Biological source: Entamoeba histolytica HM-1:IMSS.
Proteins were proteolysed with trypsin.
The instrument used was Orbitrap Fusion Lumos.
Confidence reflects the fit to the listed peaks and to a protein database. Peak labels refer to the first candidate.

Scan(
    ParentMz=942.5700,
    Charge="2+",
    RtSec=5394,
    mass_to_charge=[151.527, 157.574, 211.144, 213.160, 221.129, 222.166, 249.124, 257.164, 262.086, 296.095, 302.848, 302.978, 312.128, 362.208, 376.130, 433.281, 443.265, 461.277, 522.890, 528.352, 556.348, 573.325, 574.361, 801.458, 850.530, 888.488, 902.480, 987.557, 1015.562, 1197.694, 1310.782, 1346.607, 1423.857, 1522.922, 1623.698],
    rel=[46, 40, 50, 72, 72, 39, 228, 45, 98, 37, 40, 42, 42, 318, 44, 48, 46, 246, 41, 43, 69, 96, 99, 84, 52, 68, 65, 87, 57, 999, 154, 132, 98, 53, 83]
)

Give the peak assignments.
801.458 y7
888.488 y8
987.557 y9
1197.694 y11
1310.782 y12
1423.857 y13
1522.922 y14
249.124 b2
362.208 b3
461.277 b4
574.361 b5
443.265 b4-H2O
556.348 b5-H2O
221.129 a2
433.281 a4
211.144 int LP
213.160 int IV

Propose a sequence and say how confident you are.
TFIVILPLVSGNIIQTR
Est. probability: 99%

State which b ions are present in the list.
b2, b3, b4 and b5.

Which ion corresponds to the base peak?
You are looking at y11 at m/z 1197.694, which corresponds to the last 11 residues (PLVSGNIIQTR), charge 1+.

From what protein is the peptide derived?
HEAT repeat domain containing protein (EHI_124870, C4M981), residues 501 to 517.